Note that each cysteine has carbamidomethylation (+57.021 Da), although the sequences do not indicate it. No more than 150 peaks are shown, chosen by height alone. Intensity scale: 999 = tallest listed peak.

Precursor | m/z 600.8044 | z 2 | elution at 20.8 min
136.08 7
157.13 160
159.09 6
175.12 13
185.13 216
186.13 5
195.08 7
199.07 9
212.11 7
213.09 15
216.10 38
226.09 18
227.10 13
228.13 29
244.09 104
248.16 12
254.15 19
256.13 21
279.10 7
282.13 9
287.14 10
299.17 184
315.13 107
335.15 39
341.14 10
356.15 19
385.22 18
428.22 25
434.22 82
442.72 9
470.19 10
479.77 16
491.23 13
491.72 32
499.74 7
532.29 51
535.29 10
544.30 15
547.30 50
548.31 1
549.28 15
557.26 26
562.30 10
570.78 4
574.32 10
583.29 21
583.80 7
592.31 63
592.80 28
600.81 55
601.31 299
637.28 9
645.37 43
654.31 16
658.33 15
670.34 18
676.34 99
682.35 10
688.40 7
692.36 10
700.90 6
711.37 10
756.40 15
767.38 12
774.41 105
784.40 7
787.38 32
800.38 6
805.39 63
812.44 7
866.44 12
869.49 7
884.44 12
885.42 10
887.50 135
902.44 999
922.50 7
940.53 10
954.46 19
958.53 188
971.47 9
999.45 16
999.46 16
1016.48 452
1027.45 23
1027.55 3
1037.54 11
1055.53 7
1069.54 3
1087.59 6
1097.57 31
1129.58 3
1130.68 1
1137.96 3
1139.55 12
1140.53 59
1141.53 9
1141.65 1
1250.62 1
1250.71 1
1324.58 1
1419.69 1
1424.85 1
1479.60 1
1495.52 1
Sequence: ALNPEELVCR (99%)
Mods: only the fixed ones | Formula: C50H85N15O17S | Error: -2.2 ppm | Intensity explained: 58% | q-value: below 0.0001 | Stretches of unproven order: none
Peak assignments: 157.13: a2; 175.12: y1; 185.13: b2; 186.13: b2 M+1; 227.10: int PE; 228.13: int LN; 299.17: b3; 335.15: y2; 356.15: int PEE; 434.22: y3; 442.72: y7-H2O 2+; 470.19: int NPEE; 499.74: y8-H2O 2+; 547.30: y4; 548.31: y4 M+1; 600.81: p 2+; 637.28: b6-NH3; 654.31: b6; 658.33: y5-H2O; 676.34: y5; 767.38: b7; 787.38: y6-H2O; 805.39: y6; 884.44: y7-H2O; 885.42: y7-NH3; 902.44: y7; 999.46: y8-NH3; 1016.48: y8; 1129.58: y9

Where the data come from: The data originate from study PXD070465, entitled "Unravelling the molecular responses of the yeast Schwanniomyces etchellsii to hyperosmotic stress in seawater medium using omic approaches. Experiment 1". Experimental condition: organism: Schwanniomyces etchellsii; strain: CECT 11406; material: yeast cells. Cleaved with trypsin. The instrument was TripleTOF 6600+.